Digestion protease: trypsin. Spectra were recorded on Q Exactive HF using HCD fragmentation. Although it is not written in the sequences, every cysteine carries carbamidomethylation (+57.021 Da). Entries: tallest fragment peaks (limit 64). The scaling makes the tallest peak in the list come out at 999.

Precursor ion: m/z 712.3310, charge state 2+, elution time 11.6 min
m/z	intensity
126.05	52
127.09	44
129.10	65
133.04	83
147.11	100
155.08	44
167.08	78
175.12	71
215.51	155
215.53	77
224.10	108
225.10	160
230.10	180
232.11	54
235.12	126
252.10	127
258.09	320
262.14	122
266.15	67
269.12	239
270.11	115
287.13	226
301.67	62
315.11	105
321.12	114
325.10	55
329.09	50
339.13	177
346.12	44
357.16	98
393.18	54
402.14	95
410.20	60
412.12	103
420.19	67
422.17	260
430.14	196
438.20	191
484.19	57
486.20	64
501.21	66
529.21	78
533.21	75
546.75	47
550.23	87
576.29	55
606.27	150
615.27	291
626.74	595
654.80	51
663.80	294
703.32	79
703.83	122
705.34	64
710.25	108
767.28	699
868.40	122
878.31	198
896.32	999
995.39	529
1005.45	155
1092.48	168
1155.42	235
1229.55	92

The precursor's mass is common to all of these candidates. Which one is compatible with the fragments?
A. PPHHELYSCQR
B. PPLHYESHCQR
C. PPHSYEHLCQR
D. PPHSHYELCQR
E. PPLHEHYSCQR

D fits best.

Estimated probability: 0.99
Fragment ions:
175.12,y1
576.29,y4
705.34,y5
868.40,y6
1005.45,y7
1092.48,y8
546.75,y8^2
1229.55,y9
615.27,y9^2
663.80,y10^2
606.27,y9-H2O^2
654.80,y10-H2O^2
703.32,precursor-H2O^2
133.04,Imm-C(cam)
703.83,precursor-H2O^2 isotope